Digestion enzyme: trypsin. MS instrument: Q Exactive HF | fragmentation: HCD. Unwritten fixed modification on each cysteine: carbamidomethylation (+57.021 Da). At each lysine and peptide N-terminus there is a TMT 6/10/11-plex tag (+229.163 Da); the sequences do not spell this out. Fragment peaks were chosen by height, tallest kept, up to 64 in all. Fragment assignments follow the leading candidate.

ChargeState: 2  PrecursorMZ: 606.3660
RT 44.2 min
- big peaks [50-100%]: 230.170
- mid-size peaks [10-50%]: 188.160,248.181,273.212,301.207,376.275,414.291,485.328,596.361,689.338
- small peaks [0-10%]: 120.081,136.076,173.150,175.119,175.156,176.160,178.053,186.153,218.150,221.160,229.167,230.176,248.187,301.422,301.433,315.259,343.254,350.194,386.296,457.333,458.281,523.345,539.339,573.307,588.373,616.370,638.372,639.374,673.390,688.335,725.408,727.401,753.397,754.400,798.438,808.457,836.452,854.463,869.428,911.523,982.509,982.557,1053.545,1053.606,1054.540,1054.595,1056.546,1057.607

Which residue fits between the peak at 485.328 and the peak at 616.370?
The gap amounts to 131.042; the matching residue is methionine (M) at residue mass 131.040.

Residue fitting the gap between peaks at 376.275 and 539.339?
Measured gap 163.064 versus residue mass 163.063: a match to tyrosine (Y).

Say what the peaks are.
| m/z | ion |
|---|---|
| 136.076 | imm Y |
| 230.170 | tag ion |
| 273.212 | a1 |
| 301.207 | b1 |
| 376.275 | y1 |
| 386.296 | a2 |
| 414.291 | b2 |
| 457.333 | a3 |
| 485.328 | b3 |
| 539.339 | y2 |
| 588.373 | a4 |
| 596.361 | y3 |
| 616.370 | b4 |
| 673.390 | b5 |
| 727.401 | y4 |
| 798.438 | y5 |
| 808.457 | a6 |
| 836.452 | b6 |
| 911.523 | y6 |

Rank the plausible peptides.
ALAMGYK [0.99]

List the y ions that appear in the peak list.
y1, y2, y3, y4, y5 and y6.

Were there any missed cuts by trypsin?
No missed sites.

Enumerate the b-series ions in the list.
b1, b2, b3, b4, b5 and b6.

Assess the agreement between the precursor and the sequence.
Computed m/z 606.3648, giving +2.1 ppm error.